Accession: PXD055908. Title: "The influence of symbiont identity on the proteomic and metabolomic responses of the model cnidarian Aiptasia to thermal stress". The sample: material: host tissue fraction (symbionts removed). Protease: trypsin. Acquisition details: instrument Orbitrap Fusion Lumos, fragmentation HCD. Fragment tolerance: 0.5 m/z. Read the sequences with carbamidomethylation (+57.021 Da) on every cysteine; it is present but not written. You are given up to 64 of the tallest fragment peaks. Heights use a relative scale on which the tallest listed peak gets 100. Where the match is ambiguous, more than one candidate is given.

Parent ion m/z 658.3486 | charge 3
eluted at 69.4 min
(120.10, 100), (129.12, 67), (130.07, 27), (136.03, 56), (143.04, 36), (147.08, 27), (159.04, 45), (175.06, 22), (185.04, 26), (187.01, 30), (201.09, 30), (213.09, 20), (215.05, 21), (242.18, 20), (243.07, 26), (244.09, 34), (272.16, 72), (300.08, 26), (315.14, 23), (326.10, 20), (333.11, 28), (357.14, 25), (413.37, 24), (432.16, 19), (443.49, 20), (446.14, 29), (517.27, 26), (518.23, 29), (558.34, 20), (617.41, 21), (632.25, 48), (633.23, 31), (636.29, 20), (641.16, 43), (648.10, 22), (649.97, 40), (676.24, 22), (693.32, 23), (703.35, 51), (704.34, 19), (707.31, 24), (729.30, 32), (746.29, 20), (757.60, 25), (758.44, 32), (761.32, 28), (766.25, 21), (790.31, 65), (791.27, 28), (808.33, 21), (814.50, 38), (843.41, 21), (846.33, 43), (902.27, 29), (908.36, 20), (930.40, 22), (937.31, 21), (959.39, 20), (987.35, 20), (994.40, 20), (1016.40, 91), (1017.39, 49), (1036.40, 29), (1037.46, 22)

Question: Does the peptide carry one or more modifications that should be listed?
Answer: Nope.

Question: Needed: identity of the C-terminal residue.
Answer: Arginine, symbol R.

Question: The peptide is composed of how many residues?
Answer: Its length is 20 residues.

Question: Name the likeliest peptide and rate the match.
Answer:
* IGAPHSVVFAGFSADALASR | firm

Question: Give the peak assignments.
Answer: {"120.10": "immonium F", "790.31": "y8", "703.35": "y7", "632.25": "y6", "143.04": "a2", "729.30": "b15++", "1036.40": "b11", "446.14": "y4", "791.27": "y8 isotope", "333.11": "y3", "761.32": "b8", "517.27": "y5", "315.14": "y3-H2O", "1037.46": "b11 isotope", "175.06": "y1", "930.40": "y19++", "937.31": "y9", "908.36": "b9", "242.18": "b3", "994.40": "y10", "636.29": "b13++", "704.34": "y7 isotope"}

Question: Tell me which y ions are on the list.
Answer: y1, y3, y4, y5, y6, y7, y8, y9, y10 and y19.

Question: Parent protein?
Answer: Acetyl-coenzyme A synthetase (A0A913XKK6), residues 173 to 192.

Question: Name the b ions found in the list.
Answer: b3, b8, b9, b11, b13 and b15.

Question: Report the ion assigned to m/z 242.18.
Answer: At m/z 242.18: b3, corresponding to the first 3 residues (IGA), charge 1+.